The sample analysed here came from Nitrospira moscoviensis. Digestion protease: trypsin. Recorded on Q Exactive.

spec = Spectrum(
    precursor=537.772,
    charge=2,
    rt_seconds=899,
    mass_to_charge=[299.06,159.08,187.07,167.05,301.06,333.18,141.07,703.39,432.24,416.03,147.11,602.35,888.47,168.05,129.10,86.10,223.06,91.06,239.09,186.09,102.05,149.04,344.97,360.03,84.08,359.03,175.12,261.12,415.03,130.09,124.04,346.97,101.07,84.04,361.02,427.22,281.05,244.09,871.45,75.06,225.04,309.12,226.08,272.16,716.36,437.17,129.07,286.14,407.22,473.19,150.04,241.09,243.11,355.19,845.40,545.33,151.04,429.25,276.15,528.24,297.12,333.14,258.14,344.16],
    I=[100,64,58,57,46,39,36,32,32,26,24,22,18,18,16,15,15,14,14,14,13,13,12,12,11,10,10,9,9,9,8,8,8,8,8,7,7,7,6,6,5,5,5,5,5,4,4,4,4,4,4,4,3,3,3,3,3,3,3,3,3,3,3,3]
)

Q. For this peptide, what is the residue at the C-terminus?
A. K, lysine.

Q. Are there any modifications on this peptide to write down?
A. Modifications to report: none.

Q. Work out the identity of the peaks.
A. 84.04 -> imm. E-H2O, 84.08 -> imm. K-NH3, 86.10 -> imm. L/I, 101.07 -> imm. Q, 102.05 -> imm. E, 129.10 -> y1-H2O, 130.09 -> y1-NH3, 147.11 -> y1, 159.08 -> a2, 187.07 -> b2, 226.08 -> b3-H2O, 244.09 -> b3, 258.14 -> y2-H2O, 272.16 -> int TGI, 276.15 -> y2, 286.14 -> int VGE, 333.18 -> y3, 344.16 -> int GQTG, 407.22 -> y8-H2O 2+, 432.24 -> y4, 473.19 -> b5, 545.33 -> y5, 602.35 -> y6, 703.39 -> y7, 871.45 -> y9-NH3, 888.47 -> y9

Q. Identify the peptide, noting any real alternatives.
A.
1. GEGQTGIVGEK - 0.99

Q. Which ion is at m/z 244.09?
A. m/z 244.09 is b3: the first 3 residues (GEG), charge 1+.

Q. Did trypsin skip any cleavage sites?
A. Missed sites: 0.

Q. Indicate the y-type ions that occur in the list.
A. y1, y2, y3, y4, y5, y6, y7 and y9.

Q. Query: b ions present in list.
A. b2, b3 and b5.